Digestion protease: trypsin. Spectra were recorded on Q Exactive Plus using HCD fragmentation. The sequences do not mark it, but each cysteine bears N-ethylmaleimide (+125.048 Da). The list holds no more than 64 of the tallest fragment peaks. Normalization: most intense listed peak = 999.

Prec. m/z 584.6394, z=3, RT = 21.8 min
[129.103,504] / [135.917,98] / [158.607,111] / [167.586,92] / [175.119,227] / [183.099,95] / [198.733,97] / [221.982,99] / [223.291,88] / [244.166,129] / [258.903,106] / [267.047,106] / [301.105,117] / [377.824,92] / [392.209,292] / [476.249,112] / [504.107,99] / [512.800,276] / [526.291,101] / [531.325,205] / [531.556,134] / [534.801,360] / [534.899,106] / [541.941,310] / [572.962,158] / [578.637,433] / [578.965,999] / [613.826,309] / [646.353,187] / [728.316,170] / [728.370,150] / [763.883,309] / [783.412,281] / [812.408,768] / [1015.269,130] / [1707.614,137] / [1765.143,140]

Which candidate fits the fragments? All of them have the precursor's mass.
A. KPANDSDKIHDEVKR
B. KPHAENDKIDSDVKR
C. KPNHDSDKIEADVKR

A - KPANDSDKIHDEVKR. Matches among the b and y ions: 11 for A, 3 for B and 3 for C.

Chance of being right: 0.99
Labelled peaks:
y1 +R: 175.119
y4 +EVK: 531.325
y5 +D: 646.353
y6 +H: 783.412
y6^2+: 392.209
y8^2+ +KI: 512.800
y10^2+ +SD: 613.826
y12^2+ +ND: 728.370
y13^2+ +A: 763.883
y14^2+ +P: 812.408
y14^3+: 541.941
b7: 728.316
b9-H2O^2+: 476.249
p-H2O^3+: 578.637
p-NH3^3+: 578.965